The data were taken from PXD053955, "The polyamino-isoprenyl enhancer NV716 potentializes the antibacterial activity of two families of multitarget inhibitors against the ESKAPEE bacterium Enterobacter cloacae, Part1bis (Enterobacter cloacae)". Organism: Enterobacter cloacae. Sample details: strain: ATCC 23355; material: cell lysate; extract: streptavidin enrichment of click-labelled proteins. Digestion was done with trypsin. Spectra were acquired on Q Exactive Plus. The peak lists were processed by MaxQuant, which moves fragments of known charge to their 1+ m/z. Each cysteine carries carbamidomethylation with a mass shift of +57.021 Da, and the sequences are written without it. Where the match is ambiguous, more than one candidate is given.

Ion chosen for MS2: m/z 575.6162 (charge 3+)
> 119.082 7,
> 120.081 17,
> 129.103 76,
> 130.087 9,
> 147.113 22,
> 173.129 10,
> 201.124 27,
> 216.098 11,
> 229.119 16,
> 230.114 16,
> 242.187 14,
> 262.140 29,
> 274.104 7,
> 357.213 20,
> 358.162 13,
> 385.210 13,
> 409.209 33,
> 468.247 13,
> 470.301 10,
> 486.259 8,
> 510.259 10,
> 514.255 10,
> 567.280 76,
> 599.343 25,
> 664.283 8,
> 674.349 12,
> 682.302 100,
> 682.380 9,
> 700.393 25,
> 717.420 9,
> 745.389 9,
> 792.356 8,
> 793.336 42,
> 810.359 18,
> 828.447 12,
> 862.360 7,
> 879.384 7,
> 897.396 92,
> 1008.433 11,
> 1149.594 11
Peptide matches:
* LKDLETQSQDGTFDK - 0.99
Theoretical neutral mass: 1723.8265 Da
Intensity explained: 87%
Bonds covered: 13 of 14
From protein: Small ribosomal subunit protein uS2 (rpsB, A0A176X538)
Location: 114-128
Species: Enterobacter cloacae
Annotation: Imm-F (120.081), y1-H2O (129.103), y1-NH3 (130.087), y1 (147.113), int(DL-CO) (201.124), int(QS) (216.098), int(DL) (229.119), int(TQ) (230.114), b2 (242.187), y2 (262.140), int(DGT) (274.104), b3 (357.213), int(DLE) (358.162), y3 (409.209), b4 (470.301), int(KDLE) (486.259), y4 (510.259), y5 (567.280), b5 (599.343), y6 (682.302), b6-H2O (682.380), b6 (700.393), y7-H2O (792.356), y7-NH3 (793.336), y7 (810.359), b7 (828.447), y8-H2O (879.384), y8 (897.396), y9-NH3 (1008.433)